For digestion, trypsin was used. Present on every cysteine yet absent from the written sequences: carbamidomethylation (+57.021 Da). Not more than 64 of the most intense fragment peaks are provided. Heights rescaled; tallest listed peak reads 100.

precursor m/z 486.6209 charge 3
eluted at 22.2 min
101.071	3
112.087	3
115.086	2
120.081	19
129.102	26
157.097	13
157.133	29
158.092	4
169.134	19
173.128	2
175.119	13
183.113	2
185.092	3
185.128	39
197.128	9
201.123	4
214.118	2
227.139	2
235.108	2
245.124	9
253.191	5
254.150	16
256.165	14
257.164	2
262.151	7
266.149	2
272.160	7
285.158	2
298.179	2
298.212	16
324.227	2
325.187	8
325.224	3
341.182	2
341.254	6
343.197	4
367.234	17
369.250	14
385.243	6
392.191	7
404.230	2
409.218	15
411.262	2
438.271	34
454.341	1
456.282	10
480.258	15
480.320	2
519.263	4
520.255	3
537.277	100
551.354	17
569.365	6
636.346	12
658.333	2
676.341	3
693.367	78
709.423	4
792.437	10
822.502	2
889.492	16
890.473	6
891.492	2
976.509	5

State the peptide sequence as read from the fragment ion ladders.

Neutral precursor mass: 1456.841 Da, from m/z 486.6209 at charge 3+.

The y-ion series, read from the C-terminus, with a start of 19.018 (water plus a proton):
y1 175.119: +156.101 = R
y2 262.151: +87.032 = S
y3 409.218: +147.067 = F
y4 480.258: +71.040 = A
y5 537.277: +57.019 = G
y6 636.346: +99.069 = V
y7 693.367: +57.021 = G
y8 792.437: +99.070 = V
y9 889.492: +97.055 = P
Between the last y ion and the whole peptide (MH+): 568.36 = a gap of unknown composition

In the b series, reading runs from the N-terminus and begins at a proton (1.007):
b2 185.128: +184.121 = a gap, perhaps A + L/I
b3 298.212: +113.084 = L/I
b4 369.250: +71.038 = A
b6 569.365: +200.115 = a gap, perhaps L/I + S, or T + V
b(n) 822.502: +253.137 = a gap, perhaps P + R

Reading, N- to C-terminus: <gap 184.121>LA<gap 200.115>PVGVGAFSR (unresolved stretches are given as masses). L stands for leucine or isoleucine, which have the same mass.

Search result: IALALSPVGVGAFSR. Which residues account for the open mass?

184.121: IA, 184.121 by calculation
200.115: LS, 200.116 by calculation
Its calculated mass is 1456.840 Da, and the precursor gives 1456.841.

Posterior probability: 99%
Assignments: 112.09 (immonium R-NH3), 120.08 (immonium F), 129.10 (internal VG-CO), 157.10 (internal VG), 157.13 (a2+), 158.09 (y1-NH3+), 169.13 (internal PV-CO), 173.13 (internal LS-CO), 175.12 (y1+), 183.11 (internal LS-H2O), 185.09 (internal SP), 185.13 (b2+), 197.13 (internal PV), 201.12 (internal LS), 214.12 (internal GVG), 235.11 (internal FS), 245.12 (y2-NH3+), 254.15 (internal PVG), 256.17 (internal ALA), 257.16 (internal ALA isotope), 262.15 (y2+), 272.16 (internal ALS), 285.16 (internal GVGA), 298.18 (internal LSP), 298.21 (b3+), 341.18 (internal SPVG), 341.25 (a4+), 369.25 (b4+), 385.24 (internal LALS), 392.19 (y3-NH3+), 409.22 (y3+), 480.26 (y4+), 519.26 (y5-H2O+), 520.26 (y5-NH3+), 537.28 (y5+), 551.35 (b6-H2O+), 569.37 (b6+), 636.35 (y6+), 676.34 (y7-NH3+), 693.37 (y7+), 792.44 (y8+), 822.50 (b9+), 889.49 (y9+)